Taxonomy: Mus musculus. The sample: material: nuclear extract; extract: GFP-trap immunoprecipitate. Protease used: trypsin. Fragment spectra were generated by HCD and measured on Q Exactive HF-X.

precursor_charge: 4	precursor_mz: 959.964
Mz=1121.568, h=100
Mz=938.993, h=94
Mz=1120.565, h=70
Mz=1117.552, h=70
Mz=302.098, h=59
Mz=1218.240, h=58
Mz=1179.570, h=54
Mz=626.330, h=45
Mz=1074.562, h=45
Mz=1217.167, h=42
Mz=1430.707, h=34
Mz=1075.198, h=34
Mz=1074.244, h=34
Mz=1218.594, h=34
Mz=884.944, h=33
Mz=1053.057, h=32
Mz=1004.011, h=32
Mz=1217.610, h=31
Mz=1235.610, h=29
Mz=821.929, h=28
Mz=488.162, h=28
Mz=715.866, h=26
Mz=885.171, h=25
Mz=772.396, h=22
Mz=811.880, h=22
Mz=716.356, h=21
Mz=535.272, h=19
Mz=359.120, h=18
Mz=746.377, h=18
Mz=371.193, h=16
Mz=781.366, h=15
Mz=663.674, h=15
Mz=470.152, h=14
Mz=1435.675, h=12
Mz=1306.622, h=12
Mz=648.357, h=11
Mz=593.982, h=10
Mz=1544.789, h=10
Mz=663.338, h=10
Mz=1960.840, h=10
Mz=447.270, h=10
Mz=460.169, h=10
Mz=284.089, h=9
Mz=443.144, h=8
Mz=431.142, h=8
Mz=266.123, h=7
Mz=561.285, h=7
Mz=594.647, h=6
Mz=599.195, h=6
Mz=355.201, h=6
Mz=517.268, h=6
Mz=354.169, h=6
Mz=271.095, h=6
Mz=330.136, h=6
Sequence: DADGEEDDTEEAKTLIVEPHVIPNRGPYPYNQPK (confidence 0.90)
Molecular formula: C167H254N44O60
Calculated monoisotopic mass: 3835.8177 Da
Share of listed intensity explained: 38%
Bond coverage: 11 of 33
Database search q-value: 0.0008
From protein: RNA helicase aquarius (Aqr, Q8CFQ3)
Residues: 763-796
Measured neutral mass: 3835.827 Da
Stretches of unproven order: D1-A2, E6-I16, V17-E18, P23-Y28, P29-K34
Marked peaks: b3-H2O 284.09, b3 302.10, y3-NH3 355.20, b4 359.12, internal-DGEE 431.14, internal-PHVI 447.27, a5 460.17, b5-H2O 470.15, b5 488.16, y15 3+ 593.98, b6-H2O 599.20, y16 3+ 626.33, y12 2+ 715.87, y6 746.38, y13 2+ 772.40, y14 2+ 821.93, y16 2+ 938.99, y18 2+ 1053.06, y32 3+ 1217.61, y12 1430.71, y27-NH3 2+ 1544.79, b18 1960.84